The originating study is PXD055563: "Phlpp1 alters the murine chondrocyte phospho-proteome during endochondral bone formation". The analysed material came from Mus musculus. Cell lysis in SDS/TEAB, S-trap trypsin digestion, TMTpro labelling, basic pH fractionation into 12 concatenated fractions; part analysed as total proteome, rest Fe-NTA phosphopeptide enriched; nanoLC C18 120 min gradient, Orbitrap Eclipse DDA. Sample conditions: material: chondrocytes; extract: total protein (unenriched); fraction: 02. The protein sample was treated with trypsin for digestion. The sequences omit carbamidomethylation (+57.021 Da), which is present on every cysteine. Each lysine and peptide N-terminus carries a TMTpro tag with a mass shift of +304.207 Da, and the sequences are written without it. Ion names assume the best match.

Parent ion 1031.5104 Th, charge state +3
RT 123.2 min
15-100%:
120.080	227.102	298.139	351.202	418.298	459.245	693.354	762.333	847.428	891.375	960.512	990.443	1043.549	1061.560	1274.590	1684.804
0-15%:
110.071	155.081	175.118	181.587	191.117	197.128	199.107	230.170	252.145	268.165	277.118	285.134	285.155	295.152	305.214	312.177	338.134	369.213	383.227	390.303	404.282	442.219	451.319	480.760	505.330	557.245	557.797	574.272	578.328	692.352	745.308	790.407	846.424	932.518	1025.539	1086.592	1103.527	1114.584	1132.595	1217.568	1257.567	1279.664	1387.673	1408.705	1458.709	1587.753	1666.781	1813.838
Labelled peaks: y1 = 175.12; y2 = 312.18; y3 = 459.25; y4 = 574.27; y6 = 762.33; y7 = 891.38; y8 = 990.44; y9 = 1103.53; y10 = 1217.57; y11 = 1274.59; y12 = 1387.67; y13 = 1458.71; y14 = 1587.75; y15 = 1684.80; y16 = 1813.84; b1 = 418.30; b2 = 578.33; b3 = 693.35; b4 = 790.41; b5 = 847.43; b6 = 960.51; b7 = 1061.56; b8 = 1132.60; b9 = 1279.66; b10 = 1408.71; y2-NH3 = 295.15; y3-NH3 = 442.22; y4-NH3 = 557.25; y6-NH3 = 745.31; y11-NH3 = 1257.57; y15-H2O = 1666.78; b7-H2O = 1043.55; b8-H2O = 1114.58; a1 = 390.30; a6 = 932.52; internal PG = 155.08; internal EP-CO = 199.11; internal EP = 227.10; internal PGL = 268.17; internal FE = 277.12; internal FH = 285.13; internal LGN = 285.16; internal PEA = 298.14; internal PGLT = 369.21; imm(H) = 110.07; imm(F) = 120.08; cleaved tag = 305.21
Hits:
  ICDPGLTAFEPEALGNLVEGMDFHR | 0.99
Chemical formula: C130[13C]7H211N33[15N]2O42S2 | Mass error: +0.8 ppm | Backbone bonds with an ion: 23 of 24 | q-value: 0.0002 | From protein: Calcium/calmodulin-dependent protein kinase type II subunit delta (Camk2d, Q6PHZ2) | Taxon: Mus musculus | Observed mass: 3091.509 Da | Order not shown by the fragments: G20-M21